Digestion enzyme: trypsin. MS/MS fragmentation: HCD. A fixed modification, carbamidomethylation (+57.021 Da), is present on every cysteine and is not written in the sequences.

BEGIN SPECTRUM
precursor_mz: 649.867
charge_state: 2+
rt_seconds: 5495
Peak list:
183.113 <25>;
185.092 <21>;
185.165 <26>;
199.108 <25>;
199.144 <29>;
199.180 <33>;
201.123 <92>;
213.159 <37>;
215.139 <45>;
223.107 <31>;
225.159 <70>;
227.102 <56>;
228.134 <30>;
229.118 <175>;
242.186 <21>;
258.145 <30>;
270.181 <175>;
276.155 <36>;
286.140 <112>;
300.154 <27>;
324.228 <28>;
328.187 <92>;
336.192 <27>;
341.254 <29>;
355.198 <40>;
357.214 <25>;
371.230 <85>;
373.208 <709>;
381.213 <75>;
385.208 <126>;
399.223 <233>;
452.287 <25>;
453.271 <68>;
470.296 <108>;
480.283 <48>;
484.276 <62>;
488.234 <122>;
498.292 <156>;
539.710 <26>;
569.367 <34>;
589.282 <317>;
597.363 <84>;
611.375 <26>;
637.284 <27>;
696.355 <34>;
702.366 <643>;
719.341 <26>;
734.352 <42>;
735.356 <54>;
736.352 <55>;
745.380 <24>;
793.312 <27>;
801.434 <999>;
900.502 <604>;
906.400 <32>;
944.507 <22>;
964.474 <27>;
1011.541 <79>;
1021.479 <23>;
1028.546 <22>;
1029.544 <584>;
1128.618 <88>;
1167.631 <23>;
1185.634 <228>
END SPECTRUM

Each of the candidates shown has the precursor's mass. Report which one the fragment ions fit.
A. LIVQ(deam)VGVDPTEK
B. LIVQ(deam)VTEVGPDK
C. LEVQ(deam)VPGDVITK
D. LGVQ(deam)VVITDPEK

D, that is, LGVQ(deam)VVITDPEK. Matches among the b and y ions: 5 for A, 2 for B, 1 for C and 14 for D.

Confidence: 99%
Labelled peaks: internal-VI-28 185.165, internal-PE-28 199.108, internal-VV 199.144, internal-VQ(deam)-28 201.123, internal-VI 213.159, internal-IT 215.139, internal-PE 227.102, internal-VQ(deam) 229.118, a3 242.186, y2-18 258.145, b3 270.181, y2 276.155, internal-GVQ(deam) 286.140, internal-VQ(deam)V 328.187, y3-18 355.198, a4 371.230, y3 373.208, b4-18 381.213, internal-GVQ(deam)V 385.208, b4 399.223, a5 470.296, b5-18 480.283, y4 488.234, b5 498.292, a6 569.367, y5 589.282, b6 597.363, y6 702.366, y7 801.434, y8 900.502, y9-18 1011.541, y9 1029.544, y10 1128.618, y11-18 1167.631, y11 1185.634